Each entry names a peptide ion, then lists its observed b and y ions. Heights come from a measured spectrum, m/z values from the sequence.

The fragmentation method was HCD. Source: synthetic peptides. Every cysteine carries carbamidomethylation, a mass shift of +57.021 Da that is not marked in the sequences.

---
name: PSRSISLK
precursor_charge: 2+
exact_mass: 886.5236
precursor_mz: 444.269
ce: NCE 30
peaks:
- [147.113, 100, "y1"]
- [260.197, 27, "y2"]
- [314.674, 10, "b6++"]
- [347.229, 11, "y3"]
- [541.309, 13, "b5"]
- [628.341, 73, "b6"]
- [741.425, 91, "b7"]

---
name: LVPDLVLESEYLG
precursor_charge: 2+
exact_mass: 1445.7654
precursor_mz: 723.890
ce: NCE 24
peaks:
- [189.123, 76, "y2"]
- [213.160, 42, "b2"]
- [425.239, 23, "b4"]
- [538.324, 26, "b5"]
- [568.261, 25, "y5"]
- [637.392, 45, "b6"]
- [750.476, 19, "b7"]
- [810.388, 49, "y7"]
- [879.519, 33, "b8"]
- [1095.593, 44, "b10"]
- [1258.656, 100, "b11"]

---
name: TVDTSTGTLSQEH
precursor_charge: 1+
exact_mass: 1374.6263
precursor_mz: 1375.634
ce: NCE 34
peaks:
- [156.077, 81, "y1"]
- [201.123, 12, "b2"]
- [285.119, 42, "y2"]
- [316.150, 16, "b3"]
- [413.178, 23, "y3"]
- [417.198, 16, "b4"]
- [500.210, 100, "y4"]
- [613.294, 47, "y5"]
- [714.342, 17, "y6"]
- [771.363, 46, "y7"]
- [872.411, 25, "y8"]
- [959.443, 14, "y9"]
- [1060.491, 21, "y10"]
- [1175.517, 13, "y11"]